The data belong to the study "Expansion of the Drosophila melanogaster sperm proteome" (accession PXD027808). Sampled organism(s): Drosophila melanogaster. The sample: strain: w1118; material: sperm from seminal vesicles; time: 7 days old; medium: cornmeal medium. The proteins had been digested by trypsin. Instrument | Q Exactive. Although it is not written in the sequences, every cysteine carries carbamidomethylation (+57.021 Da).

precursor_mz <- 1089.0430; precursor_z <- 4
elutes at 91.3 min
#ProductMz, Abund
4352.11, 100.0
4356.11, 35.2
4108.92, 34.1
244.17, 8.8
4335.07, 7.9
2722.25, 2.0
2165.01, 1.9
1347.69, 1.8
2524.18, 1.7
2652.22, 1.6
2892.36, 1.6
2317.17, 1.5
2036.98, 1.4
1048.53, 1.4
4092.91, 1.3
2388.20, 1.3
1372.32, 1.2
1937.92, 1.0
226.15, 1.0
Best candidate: ILAELDTDRIEVENCGHAESAAEGAALGIWLYQELRDPK
ID confidence: long shot, 30%
Runners-up: ILAELDTDRIEVENCGHAESAAEGAALGIWIYQELRDPK [long shot, 30%]
Neutral mass: 4352.143 Da
Labelled peaks, assuming the first:
226.15	y2-H2O
244.17	y2
1048.53	y8
1347.69	y10
2036.98	b18
2317.17	y21
2388.20	y22
2524.18	b23
2652.22	b25
4092.91	b37-NH3
4108.92	y37-H2O